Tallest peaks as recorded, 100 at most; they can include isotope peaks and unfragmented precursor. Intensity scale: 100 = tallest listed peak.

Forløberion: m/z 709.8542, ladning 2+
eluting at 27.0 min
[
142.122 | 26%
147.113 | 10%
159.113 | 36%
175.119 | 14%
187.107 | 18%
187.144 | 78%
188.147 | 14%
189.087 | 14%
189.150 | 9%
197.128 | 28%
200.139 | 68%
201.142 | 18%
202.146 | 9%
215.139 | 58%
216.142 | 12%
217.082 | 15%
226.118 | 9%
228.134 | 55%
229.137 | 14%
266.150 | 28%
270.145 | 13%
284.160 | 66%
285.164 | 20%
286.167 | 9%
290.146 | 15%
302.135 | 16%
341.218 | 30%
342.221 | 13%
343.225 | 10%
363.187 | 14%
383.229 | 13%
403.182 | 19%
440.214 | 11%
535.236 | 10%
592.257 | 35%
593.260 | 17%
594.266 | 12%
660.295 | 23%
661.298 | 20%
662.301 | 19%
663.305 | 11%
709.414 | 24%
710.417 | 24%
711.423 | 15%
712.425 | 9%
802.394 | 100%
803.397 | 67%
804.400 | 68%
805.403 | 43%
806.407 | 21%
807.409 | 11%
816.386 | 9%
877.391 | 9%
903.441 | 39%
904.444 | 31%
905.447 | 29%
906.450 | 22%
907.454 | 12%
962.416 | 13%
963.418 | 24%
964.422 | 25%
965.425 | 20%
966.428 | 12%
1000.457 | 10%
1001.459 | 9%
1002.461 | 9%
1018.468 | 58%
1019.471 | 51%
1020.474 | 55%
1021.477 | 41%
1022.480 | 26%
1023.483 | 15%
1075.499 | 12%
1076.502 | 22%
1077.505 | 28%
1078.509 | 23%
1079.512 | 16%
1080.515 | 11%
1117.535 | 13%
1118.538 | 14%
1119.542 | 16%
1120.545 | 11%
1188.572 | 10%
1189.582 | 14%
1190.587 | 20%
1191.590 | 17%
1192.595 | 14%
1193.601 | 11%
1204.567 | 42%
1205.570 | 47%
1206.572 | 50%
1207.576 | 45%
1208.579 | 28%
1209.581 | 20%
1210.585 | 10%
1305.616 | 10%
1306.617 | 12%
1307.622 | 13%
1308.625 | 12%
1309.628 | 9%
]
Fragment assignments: 802.39 = y8, 187.14 = a2, 804.40 = y8+2i, 803.40 = y8+i, 284.16 = b3-H2O, 215.14 = b2, 1018.47 = y10, 228.13 = int LGG, 1020.47 = y10+2i, 1019.47 = y10+i, 1206.57 = y12+2i, 1205.57 = y12+i, 1207.58 = y12+3i, 805.40 = y8+3i, 1204.57 = y12, 1021.48 = y10+3i, 903.44 = y9, 592.26 = y6, 904.44 = y9+i, 905.45 = y9+2i, 197.13 = b2-H2O, 906.45 = y9+3i, 285.16 = b3-H2O+i, 403.18 = int TSVD, 593.26 = y6+i, 302.14 = int SVD, 1119.54 = y11+2i, 188.15 = a2+i, 229.14 = int LGG+i, 1118.54 = y11+i, 363.19 = y3, 1117.54 = y11, 1307.62 = y13+2i, 383.23 = b4-H2O, 594.27 = y6+2i, 216.14 = b2+i, 1306.62 = y13+i, 1308.63 = y13+3i, 1120.55 = y11+3i, 440.21 = int PLGGD, 1305.62 = y13, 147.11 = y1, 535.24 = y5, 1000.46 = y10-H2O, 1002.46 = y10-H2O+2i, 286.17 = b3-H2O+2i, 1001.46 = y10-H2O+i
Leading candidate: ITSVDTPLGGDSEK, probability 0.99
Chemical formula: C59H99N15O25
Intensity explained: 60%
Backbone bonds with an ion: 10 of 13
Source protein: RNA polymerase sigma factor RpoS (rpoS, P13445)
Position in protein: 219-232
Organism: Escherichia coli

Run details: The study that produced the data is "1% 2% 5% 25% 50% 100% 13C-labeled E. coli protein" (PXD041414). Species sampled: Escherichia coli. Sample conditions: material: cells; medium: M9 minimal medium with glucose; extract: TCA-acetone protein extract, FASP tryptic digest; treatment: 13C-glucose labelling; dose: 5% 13C atom abundance. Cleavage enzyme: trypsin. The mass spectrometer used was Orbitrap Fusion, with HCD as the fragmentation method.